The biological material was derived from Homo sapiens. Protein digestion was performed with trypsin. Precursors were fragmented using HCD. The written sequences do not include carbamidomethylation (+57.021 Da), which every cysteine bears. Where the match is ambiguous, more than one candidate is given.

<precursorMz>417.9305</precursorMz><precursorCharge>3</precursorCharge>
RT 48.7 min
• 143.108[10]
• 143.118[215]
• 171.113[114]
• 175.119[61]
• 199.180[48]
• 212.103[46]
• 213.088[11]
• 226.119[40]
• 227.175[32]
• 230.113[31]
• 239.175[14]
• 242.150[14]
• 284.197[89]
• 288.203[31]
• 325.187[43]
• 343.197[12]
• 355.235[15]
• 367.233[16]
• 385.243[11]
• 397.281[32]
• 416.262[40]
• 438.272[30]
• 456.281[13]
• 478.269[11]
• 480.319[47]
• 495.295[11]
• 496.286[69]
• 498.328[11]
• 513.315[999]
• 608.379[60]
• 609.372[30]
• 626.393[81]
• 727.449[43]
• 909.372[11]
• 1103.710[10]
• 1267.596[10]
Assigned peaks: 175.12 y1 +R, 288.20 y2 +L, 416.26 y3 +Q, 513.32 y4 +P, 727.45 y6 +TL, 171.11 b2 +AV, 284.20 b3 +I, 397.28 b4 +L, 626.39 b6 +QT, 496.29 y4-NH3, 608.38 b6-H2O, 143.12 a2, 199.18 int. IL-CO, 212.10 int. QT-H2O, 226.12 int. PQ, 227.18 int. IL, 230.11 int. QT, 242.15 int. LQ, 325.19 int. LQT-H2O, 343.20 int. LQT, 355.24 int. ILQ, 456.28 int. ILQT
Matches:
  AVILQTLPQLR | 99%
Mods: none
Molecular formula: C57H102N16O15
Monoisotopic mass: 1250.7711 Da
Precursor mass error: -1.1 ppm
Matched intensity: 90%
Backbone bonds with an ion: 9 of 10
Protein: Leucine-rich repeat and coiled-coil domain-containing protein 1 (LRRCC1, Q9C099)
Protein's organism: Homo sapiens
Neutral mass: 1250.770 Da
Order not fixed by the main ion series: A1-V2